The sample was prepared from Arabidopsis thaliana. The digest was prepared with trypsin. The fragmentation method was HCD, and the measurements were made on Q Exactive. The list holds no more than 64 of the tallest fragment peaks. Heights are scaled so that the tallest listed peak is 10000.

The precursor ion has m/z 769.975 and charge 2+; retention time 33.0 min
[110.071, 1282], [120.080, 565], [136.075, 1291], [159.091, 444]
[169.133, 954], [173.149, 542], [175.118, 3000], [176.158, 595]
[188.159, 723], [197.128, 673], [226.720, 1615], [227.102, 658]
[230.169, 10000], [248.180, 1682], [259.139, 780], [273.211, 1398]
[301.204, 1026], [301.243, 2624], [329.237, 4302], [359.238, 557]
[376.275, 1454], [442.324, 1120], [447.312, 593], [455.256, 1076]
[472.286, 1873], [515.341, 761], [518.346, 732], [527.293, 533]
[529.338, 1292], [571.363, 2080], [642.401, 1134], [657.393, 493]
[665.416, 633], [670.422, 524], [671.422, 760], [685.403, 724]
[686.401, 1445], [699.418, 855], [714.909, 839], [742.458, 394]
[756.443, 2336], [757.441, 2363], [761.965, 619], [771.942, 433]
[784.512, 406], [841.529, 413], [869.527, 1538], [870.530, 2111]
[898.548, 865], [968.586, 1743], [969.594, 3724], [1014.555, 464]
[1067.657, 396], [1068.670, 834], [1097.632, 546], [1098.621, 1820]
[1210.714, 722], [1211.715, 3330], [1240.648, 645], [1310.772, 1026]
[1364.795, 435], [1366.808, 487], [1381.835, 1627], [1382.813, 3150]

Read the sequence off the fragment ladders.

For precursor m/z 769.975 and charge 2+: neutral mass 1537.935 Da.

y series read C-terminus first; origin at water plus a proton (19.018):
y1 175.118: +156.100 = R
y 472.286: +297.168 = unidentified residues
y 670.422: +198.136 = possibly V + V
y 1097.632: +427.210 = unidentified residues
y 1210.714: +113.082 = L/I
Delta mass, final y ion to intact peptide (MH+): 328.23 = V with the terminal +229.16

b ladder from the N-terminus, baseline proton = 1.007:
b1 329.237: +328.230 = V with the terminal +229.16
b2 442.324: +113.087 = L/I
b3 571.363: +129.039 = E
b4 642.401: +71.038 = A
b5 756.443: +114.042 = N
b6 869.527: +113.084 = L/I
b7 968.586: +99.059 = V
b8 1067.657: +99.071 = V

Combined: (tmt)-VLEANLVV{297.168}R. These steps give only the mass of each gap. L = Leu or Ile.

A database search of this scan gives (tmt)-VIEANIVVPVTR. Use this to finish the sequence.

The gap of 297.168 is PVT, calculated 297.169.
The peptide's calculated mass is 1537.939 Da.

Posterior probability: 99%
Peak annotations:
175.12	y_1
230.17	whole tag
259.14	y_2-NH3
301.24	a_1
329.24	b_1
442.32	b_2
455.26	y_4-NH3
472.29	y_4
571.36	b_3
642.40	b_4
670.42	y_6
756.44	b_5
841.53	a_6
869.53	b_6
968.59	b_7
1067.66	b_8
1097.63	y_10
1210.71	y_11